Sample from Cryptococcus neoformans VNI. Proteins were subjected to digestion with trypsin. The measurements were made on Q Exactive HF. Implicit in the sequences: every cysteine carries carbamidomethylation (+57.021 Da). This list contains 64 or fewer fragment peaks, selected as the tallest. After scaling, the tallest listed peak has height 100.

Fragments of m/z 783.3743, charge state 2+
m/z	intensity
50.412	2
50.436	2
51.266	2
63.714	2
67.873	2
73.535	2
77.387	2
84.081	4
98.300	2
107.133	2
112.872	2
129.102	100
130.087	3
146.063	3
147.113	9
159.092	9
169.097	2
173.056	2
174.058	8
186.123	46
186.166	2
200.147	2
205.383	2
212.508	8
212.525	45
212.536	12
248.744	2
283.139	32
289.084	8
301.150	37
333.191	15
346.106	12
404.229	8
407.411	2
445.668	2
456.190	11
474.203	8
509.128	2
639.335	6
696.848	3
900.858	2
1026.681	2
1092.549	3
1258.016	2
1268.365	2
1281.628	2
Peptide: [Acetyl]-MDGKPATQYQAWK, confident
Mods: acetylation on the N-terminus
Calculated mass: 1564.7344 Da
Precursor mass error: -0.2 ppm
Share of listed intensity explained: 57%
Bonds covered: 7 of 12
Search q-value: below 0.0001
From protein: Glucose-6-phosphate isomerase (CNAG_03916, J9VJ43)
Position in protein: 1-13
Measured neutral mass: 1564.734 Da
Identified fragments:
50.412	2	?
50.436	2	?
51.266	2	?
63.714	2	?
67.873	2	?
73.535	2	?
77.387	2	?
84.081	4	imm K-NH3
98.300	2	?
107.133	2	?
112.872	2	?
129.102	100	y1-H2O
130.087	3	y1-NH3
146.063	3	a1
147.113	9	y1
159.092	9	imm W
169.097	2	?
173.056	2	?
174.058	8	b1
186.123	46	?
186.166	2	?
200.147	2	?
205.383	2	?
212.508	8	?
212.525	45	?
212.536	12	?
248.744	2	?
283.139	32	?
289.084	8	b2
301.150	37	internal-DGK
333.191	15	y2
346.106	12	b3
404.229	8	y3
407.411	2	?
445.668	2	?
456.190	11	b4-H2O
474.203	8	b4
509.128	2	?
639.335	6	y11++
696.848	3	y12++
900.858	2	?
1026.681	2	?
1092.549	3	y9
1258.016	2	?
1268.365	2	?
1281.628	2	?